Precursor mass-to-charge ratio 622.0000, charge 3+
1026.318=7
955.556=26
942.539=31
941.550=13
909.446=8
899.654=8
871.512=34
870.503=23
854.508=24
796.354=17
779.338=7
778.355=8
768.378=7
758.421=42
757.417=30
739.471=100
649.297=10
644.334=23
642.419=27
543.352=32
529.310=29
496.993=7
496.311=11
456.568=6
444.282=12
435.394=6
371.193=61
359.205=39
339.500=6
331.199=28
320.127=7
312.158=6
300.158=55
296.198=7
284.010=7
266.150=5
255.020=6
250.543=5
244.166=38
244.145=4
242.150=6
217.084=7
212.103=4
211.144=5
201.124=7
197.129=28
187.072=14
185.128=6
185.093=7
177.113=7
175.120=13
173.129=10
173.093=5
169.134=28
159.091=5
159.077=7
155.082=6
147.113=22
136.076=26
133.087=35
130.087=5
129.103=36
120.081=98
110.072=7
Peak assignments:
mz,ion
120.081,imm F
129.103,y1-H2O
130.087,y1-NH3
136.076,imm Y
147.113,y1
169.134,int PV-CO
173.129,int LS-CO
185.093,int SP
197.129,int PV
201.124,int LS
217.084,int TD
244.166,y2
296.198,int PVV
312.158,int DPV
331.199,y3
444.282,y4
496.311,int PVVLS
543.352,y5
642.419,y6
649.297,b5
739.471,y7
778.355,b6-H2O
779.338,b6-NH3
796.354,b6
854.508,y8
909.446,b7
955.556,y9
Best hit: (+43.01)-KYEQGFITDPVVLSPK, confident, 99%
Error: +0.2 ppm
Cleavages seen: 11 of 15
Observed mass: 1862.978 Da
Order not shown by the fragments: K1-G5

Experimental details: The sample was taken from Homo sapiens. Experimental condition: strain: HEK293T; material: cells; method: Q Exactive, data-dependent MS/MS. The proteins had been digested by trypsin. The fragmentation method was HCD.